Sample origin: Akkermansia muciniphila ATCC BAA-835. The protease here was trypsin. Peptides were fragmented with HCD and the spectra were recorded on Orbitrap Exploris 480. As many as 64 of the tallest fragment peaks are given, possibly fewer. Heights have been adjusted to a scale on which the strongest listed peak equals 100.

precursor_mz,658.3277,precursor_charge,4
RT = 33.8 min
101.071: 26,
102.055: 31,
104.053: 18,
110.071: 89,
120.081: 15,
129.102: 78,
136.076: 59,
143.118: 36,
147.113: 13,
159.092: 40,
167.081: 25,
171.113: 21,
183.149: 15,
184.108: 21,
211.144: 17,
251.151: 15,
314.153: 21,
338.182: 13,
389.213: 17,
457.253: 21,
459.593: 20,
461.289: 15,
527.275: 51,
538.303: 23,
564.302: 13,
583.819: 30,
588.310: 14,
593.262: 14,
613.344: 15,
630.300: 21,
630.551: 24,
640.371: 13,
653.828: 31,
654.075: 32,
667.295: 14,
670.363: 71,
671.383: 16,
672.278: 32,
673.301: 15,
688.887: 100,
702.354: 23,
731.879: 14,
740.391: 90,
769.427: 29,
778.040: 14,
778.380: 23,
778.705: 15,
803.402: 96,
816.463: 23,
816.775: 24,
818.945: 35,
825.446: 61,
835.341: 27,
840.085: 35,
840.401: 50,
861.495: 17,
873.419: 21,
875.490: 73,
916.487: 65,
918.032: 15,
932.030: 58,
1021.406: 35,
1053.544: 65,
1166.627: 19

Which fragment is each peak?
y1 (147.11), y3 (389.21), y5 (588.31), y6 (702.35), y7 (803.40), y8 (916.49), y9 (1053.54), y9^2+ (527.28), y10 (1166.63), y10^2+ (583.82), y12^2+ (688.89), y12^3+ (459.59), y13^2+ (740.39), y15^2+ (825.45), y1-H2O (129.10), y13-NH3^2+ (731.88), b5-NH3 (672.28), b6-NH3 (835.34), b8-NH3 (1021.41), b11-H2O^2+ (667.30), a1 (101.07), precursor-H2O^4+ (653.83), precursor-NH3^4+ (654.08), internal-GI-CO (143.12), internal-GI (171.11), internal-PI-CO (183.15), internal-PI (211.14), internal-IH (251.15), internal-ICP (314.15), internal-PIIH (461.29), E immonium (102.06), M immonium (104.05), H immonium (110.07), Y immonium (136.08), W immonium (159.09)

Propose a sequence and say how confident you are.
QMWKDYEGICPIIHITNAQNQK
Estimated confidence: near certain, 99%

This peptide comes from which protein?
Alpha-glucan phosphorylase (Amuc_0235, B2UMC9), residues 282 to 303.

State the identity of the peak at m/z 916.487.
The ion y8 gives the peak at m/z 916.487; it corresponds to the last 8 residues (ITNAQNQK), charge 1+.

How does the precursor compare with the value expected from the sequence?
The calculated m/z equals 658.3268; accordingly, the error equals +1.4 ppm.

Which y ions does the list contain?
y1, y3, y5, y6, y7, y8, y9, y10, y12, y13 and y15.